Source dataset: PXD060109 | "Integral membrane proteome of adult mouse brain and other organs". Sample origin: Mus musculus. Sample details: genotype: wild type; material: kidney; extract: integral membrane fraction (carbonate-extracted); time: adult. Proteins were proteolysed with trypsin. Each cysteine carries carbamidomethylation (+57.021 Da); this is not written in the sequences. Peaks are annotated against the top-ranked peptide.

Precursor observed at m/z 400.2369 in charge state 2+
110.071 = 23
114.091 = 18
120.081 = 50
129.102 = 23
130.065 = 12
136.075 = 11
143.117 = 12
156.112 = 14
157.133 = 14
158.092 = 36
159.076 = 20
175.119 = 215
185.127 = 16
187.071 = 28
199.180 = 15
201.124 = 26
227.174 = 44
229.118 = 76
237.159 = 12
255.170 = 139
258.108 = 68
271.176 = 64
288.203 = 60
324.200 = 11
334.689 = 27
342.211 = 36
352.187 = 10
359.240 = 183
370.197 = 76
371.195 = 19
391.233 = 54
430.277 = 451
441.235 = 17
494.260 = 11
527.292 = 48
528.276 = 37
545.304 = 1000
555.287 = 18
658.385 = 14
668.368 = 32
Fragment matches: y1 +R = 175.12, y2 +L = 288.20, y3 +A = 359.24, y4 +A = 430.28, y5 +D = 545.30, y6 +I = 658.39, b2 +(+27.99)-II = 255.17, b3 +D = 370.20, b4 +A = 441.24, y1-NH3 = 158.09, y2-NH3 = 271.18, y3-NH3 = 342.21, y5-H2O = 527.29, y5-NH3 = 528.28, b2-H2O = 237.16, b3-H2O = 352.19, b5-H2O = 494.26, a1 = 114.09, a2 = 227.17, p-H2O(2+) = 391.23, internal-AL-CO = 157.13, internal-DA-CO = 159.08, internal-AL = 185.13, internal-DA = 187.07, internal-ID-CO = 201.12, internal-ID = 229.12, internal-DAA = 258.11
Candidate: (+27.99)-IIDAALR, probability 0.75